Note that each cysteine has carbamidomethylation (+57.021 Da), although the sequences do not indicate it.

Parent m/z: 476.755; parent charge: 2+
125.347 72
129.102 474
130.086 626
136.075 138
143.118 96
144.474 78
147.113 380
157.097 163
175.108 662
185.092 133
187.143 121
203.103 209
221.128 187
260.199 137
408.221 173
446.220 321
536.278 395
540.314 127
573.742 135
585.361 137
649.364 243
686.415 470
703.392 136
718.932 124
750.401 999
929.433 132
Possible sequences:
#1 TTTIM(ox)ELK	99%
Elemental formula: C40H73N9O15S
Calculated monoisotopic mass: 951.4947 Da
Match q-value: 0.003
From protein: Centromere-associated protein E-like isoform X1 (LOC113505257, A0A7E5WSC0)
Protein positions: 2124-2131
Protein's organism: Trichoplusia ni
Measured neutral mass: 951.495 Da
Residues whose order the peaks leave open: M5-E6
Ions assigned: 129.102 [y(1)-H2O]; 130.086 [y(1)-NH3]; 147.113 [y(1)]; 175.108 [a(2)]; 185.092 [b(2)-H2O]; 203.103 [b(2)]; 260.199 [y(2)]; 536.278 [y(4)]; 585.361 [y(5)-CH4SO]; 649.364 [y(5)]; 686.415 [y(6)-CH4SO]; 750.401 [y(6)]

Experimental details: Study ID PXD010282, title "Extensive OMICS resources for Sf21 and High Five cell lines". Organisms in this study: Spodoptera frugiperda and Trichoplusia ni. Sample conditions: strain: High Five; material: cells; extract: tryptic peptides, high pH reversed-phase prefractionated; method: MaxQuant Andromeda peak list, HCD FTMS. The protease used was trypsin. Multiply charged fragments may be listed at their singly charged m/z, since the data were charge-deconvoluted.